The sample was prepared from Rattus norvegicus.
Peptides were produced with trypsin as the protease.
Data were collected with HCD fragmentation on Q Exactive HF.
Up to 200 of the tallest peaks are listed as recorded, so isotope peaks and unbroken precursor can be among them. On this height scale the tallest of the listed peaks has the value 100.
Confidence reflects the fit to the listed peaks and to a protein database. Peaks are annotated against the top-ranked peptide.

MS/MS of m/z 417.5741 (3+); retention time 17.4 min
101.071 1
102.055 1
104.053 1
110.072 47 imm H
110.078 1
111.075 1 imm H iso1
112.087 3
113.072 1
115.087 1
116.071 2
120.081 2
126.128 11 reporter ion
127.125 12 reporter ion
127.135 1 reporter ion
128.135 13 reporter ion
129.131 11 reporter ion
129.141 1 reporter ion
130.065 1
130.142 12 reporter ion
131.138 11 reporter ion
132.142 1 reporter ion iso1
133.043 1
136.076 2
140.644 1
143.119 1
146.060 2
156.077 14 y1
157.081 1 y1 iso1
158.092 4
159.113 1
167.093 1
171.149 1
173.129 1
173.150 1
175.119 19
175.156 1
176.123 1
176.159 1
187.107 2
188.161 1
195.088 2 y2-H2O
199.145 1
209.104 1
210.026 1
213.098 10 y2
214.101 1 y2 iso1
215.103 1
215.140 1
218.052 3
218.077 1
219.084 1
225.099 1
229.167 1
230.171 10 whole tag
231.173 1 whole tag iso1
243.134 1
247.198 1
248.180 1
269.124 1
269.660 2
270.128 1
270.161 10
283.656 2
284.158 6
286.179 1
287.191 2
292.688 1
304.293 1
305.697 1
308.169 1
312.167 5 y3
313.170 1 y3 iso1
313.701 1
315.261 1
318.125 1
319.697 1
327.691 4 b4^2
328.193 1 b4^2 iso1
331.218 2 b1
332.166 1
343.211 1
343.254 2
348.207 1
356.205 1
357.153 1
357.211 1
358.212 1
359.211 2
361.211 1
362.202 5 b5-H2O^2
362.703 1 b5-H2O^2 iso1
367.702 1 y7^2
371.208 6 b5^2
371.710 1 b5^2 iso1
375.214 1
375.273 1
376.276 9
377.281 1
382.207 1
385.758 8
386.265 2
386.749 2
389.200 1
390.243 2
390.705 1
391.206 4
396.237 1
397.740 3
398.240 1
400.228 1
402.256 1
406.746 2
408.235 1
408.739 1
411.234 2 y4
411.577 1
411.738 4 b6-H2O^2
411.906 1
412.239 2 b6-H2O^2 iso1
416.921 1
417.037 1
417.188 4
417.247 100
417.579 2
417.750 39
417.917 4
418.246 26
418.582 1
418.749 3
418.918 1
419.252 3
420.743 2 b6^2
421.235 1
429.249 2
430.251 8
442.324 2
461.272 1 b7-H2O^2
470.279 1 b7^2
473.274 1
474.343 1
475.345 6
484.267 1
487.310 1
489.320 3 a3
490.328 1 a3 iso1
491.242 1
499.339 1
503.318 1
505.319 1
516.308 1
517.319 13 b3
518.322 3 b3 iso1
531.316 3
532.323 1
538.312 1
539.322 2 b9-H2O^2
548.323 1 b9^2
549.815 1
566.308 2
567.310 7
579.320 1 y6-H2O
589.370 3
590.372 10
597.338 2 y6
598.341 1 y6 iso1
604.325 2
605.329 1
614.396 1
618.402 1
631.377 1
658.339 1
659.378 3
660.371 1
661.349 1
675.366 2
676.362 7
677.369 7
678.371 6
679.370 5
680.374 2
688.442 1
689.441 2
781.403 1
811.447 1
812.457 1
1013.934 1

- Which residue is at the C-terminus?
  H (histidine).

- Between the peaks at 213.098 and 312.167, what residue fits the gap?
  The gap comes to 99.069. The residue that fits is valine (V), residue mass 99.068.

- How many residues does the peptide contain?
  10 residues.

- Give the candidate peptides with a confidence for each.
  [TMT6plex]-TSVHSVVVGH (secure, 99%)

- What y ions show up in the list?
  y1, y2, y3, y4, y6 and y7.